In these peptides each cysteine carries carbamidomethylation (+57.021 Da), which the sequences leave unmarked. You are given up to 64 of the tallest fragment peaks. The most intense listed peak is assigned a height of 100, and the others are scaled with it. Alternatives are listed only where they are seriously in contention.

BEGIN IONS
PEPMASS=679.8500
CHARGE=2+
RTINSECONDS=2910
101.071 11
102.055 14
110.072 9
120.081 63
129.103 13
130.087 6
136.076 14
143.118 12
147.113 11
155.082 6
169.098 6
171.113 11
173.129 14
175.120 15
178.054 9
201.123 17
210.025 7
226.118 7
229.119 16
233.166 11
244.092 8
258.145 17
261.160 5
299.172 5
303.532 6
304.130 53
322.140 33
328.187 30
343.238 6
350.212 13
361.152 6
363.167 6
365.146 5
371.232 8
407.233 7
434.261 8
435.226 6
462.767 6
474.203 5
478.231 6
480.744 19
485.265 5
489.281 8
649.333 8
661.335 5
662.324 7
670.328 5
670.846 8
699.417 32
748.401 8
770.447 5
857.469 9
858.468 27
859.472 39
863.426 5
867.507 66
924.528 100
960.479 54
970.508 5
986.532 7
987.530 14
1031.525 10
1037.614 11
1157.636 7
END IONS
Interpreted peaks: {"147.113": "y1 +K", "649.333": "y6", "748.401": "y7 +V", "863.426": "y8 +D", "960.479": "y9 +P", "480.744": "y9 2+", "1031.525": "y10 +A", "229.119": "b2 +LD", "328.187": "b3 +V", "129.103": "y1-H2O", "130.087": "y1-NH3", "201.123": "a2", "670.846": "precursor-H2O 2+"}
Candidate: LDVAPDVSAGTWK
Conf.: secure, 99%
Competing matches: none
Modified residues: none; Molecular formula: C61H95N15O20; Monoisotopic mass: 1357.6878 Da; Cleavages seen: 7 of 12; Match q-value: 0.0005; From protein: Alpha-amylase family glycosyl hydrolase (KB449_26665, A0ABT6TQH7); Location: 767-779; Measured neutral mass: 1357.685 Da; Order not shown by the fragments: L1-D2, S8-W12
Another precursor seems to contribute: SSFIGPAPISQVR, 2+, precursor 679.88. Ions: y1 175.120, b3 322.140, b4 435.226, y4 489.281, y6 699.417, y8 867.507, y9 924.528, y10 1037.614

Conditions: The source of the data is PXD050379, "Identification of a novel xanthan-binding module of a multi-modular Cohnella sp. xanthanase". Species of origin: Cohnella sp. Experimental condition: strain: 56 VKM B-36720; genome: JAZDQE000000000; material: culture supernatant (secretome); extract: in-gel tryptic digest. Proteolysis was carried out with trypsin. The peptide ions were fragmented by HCD; the mass spectrometer was Q Exactive HF.